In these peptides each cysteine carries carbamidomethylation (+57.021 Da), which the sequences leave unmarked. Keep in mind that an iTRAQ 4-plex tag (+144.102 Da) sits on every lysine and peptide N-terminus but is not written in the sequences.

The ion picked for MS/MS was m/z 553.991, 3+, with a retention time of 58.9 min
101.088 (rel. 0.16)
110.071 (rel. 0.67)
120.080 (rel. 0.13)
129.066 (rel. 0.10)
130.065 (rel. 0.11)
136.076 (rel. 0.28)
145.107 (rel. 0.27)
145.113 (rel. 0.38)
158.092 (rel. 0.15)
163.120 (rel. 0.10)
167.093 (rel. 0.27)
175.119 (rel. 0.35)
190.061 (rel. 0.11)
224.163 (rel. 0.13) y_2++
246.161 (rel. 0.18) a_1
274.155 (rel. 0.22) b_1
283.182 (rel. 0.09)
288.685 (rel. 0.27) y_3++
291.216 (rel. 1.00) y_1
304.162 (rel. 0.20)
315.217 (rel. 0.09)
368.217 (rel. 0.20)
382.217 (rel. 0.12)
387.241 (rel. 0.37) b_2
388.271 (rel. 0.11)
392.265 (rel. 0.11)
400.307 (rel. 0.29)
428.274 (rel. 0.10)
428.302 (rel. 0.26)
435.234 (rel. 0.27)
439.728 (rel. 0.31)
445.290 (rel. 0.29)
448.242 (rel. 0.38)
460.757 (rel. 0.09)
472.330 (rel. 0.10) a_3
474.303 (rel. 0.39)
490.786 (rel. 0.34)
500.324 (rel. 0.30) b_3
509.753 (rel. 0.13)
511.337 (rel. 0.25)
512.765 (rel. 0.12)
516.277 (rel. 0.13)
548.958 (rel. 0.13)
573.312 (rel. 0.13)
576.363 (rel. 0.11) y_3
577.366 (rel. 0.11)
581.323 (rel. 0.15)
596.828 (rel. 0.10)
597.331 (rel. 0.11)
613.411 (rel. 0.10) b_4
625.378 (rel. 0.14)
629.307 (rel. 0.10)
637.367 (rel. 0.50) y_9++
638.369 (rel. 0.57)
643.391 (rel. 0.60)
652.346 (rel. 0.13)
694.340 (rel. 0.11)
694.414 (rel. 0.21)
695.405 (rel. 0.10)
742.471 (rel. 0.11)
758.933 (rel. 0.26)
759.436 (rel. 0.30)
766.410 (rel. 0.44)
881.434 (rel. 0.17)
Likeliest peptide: EILLQVEDERK [high]
Mods: only the fixed ones | Formula: C67[13C]6H126N18[15N]2O23 | Theoretical neutral mass: 1658.9447 Da | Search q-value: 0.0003 | Protein: Myosin-11 (MYH11, P35749) | Residues: 1853-1863 | Organism: Homo sapiens | Precursor neutral mass: 1658.951 Da | Residues whose order the peaks leave open: Q5-D8

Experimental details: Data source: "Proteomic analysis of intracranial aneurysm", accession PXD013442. Taxon: Homo sapiens. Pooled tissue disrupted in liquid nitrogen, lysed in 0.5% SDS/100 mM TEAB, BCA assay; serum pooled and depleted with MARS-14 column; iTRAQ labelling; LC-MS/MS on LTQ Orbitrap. Conditions of this sample: material: brain vessel tissue; groups in itraq mix: control and three intracranial aneurysm subgroups (pooled). The peptides result from digestion with trypsin. Tandem mass spectra were obtained on LTQ Orbitrap by means of HCD fragmentation.